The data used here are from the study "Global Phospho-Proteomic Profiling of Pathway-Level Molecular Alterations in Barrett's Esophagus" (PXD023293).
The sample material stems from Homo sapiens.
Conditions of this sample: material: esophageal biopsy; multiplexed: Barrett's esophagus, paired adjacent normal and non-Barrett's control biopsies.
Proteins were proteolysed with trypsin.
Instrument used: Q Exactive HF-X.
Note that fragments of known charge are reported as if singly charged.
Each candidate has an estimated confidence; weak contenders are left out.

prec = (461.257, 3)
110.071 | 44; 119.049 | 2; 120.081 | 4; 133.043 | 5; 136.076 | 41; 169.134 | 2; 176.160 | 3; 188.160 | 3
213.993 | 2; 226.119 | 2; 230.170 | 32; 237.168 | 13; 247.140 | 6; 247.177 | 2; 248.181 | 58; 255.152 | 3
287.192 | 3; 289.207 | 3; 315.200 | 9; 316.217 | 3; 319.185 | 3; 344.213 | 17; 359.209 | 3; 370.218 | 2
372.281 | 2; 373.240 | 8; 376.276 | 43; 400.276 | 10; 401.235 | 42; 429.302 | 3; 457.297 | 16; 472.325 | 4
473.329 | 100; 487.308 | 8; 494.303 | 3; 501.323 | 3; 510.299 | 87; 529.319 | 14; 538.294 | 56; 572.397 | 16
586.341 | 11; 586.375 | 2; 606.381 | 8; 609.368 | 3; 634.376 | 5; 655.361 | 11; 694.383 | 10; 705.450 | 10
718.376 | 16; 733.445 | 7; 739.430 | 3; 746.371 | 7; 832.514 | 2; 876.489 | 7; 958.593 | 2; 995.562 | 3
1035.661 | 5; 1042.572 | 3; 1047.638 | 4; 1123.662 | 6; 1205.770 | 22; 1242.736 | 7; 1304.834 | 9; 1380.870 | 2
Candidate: [TMT6plex]-GLEGC[Carbamidomethyl]YPK[TMT6plex] 99%
Modifications: a TMT 6/10/11-plex tag on the N-terminus, carbamidomethylation on C5 and a TMT 6/10/11-plex tag on K8
Molecular formula: C56[13C]8H102N12[15N]2O17S
Calculated mass: 1380.7477 Da
Matched intensity: 35%
Backbone bonds with an ion: 7 of 7
Precursor neutral mass: 1380.749 Da
Order not shown by the fragments: none
Assignments: 376.28 (y1); 473.33 (y2); 237.17 (y2^2); 287.19 (b1); 400.28 (b2); 529.32 (b3); 586.34 (b4); 746.37 (b5); 372.28 (a2); 501.32 (a3); 718.38 (a5); 133.04 (imm C(cam)); 136.08 (imm Y); 230.17 (intact tag)